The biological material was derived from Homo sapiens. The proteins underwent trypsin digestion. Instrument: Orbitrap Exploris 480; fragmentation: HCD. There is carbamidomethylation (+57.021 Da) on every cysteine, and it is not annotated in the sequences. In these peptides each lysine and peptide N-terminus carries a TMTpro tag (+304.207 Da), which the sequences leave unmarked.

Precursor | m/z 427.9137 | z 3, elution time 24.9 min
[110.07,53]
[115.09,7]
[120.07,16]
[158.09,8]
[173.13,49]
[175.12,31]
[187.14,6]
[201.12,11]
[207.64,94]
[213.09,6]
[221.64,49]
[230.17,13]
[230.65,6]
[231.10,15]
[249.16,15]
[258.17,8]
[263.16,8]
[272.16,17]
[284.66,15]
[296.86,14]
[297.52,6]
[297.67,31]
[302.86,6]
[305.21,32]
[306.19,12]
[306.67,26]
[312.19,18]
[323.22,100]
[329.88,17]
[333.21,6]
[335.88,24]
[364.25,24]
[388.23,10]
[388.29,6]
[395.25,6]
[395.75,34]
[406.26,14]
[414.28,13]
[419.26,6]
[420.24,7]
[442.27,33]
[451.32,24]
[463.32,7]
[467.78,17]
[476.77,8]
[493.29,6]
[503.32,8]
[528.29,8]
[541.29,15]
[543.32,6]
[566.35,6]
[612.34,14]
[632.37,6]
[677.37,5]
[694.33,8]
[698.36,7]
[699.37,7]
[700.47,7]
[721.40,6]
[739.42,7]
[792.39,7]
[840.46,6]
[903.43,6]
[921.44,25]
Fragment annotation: -
Proposed peptide: unassigned